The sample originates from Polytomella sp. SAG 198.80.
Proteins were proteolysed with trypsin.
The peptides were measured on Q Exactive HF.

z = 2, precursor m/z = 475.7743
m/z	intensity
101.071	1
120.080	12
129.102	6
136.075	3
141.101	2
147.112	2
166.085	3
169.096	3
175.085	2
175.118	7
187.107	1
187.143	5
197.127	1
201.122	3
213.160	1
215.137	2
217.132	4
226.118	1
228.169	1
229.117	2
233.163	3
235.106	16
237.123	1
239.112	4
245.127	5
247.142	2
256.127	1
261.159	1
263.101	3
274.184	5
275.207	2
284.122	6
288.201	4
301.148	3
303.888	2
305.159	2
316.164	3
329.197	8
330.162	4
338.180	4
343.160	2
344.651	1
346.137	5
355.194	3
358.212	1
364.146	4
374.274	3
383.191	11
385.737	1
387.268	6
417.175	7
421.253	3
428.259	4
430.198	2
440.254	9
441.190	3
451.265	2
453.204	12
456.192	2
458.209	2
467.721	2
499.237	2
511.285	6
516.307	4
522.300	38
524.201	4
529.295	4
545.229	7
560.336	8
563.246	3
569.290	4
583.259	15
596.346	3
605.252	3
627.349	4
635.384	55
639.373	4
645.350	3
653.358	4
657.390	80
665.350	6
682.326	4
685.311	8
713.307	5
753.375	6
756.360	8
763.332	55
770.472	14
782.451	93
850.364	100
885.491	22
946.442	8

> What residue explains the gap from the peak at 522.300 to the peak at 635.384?
Spacing 113.084 -> leucine or isoleucine (L/I), residue mass 113.084.

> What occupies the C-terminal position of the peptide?
Arginine (R)

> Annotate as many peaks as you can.
imm(F) (120.080) | a2 (141.101) | b2 (169.096) | y1 (175.118) | y2-NH3 (305.159) | b3 (316.164) | int PFI (358.212) | y3 (421.253) | y7(2+) (440.254) | y4 (522.300) | y5 (635.384) | y6 (782.451)

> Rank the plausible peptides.
APFITVFR 0.99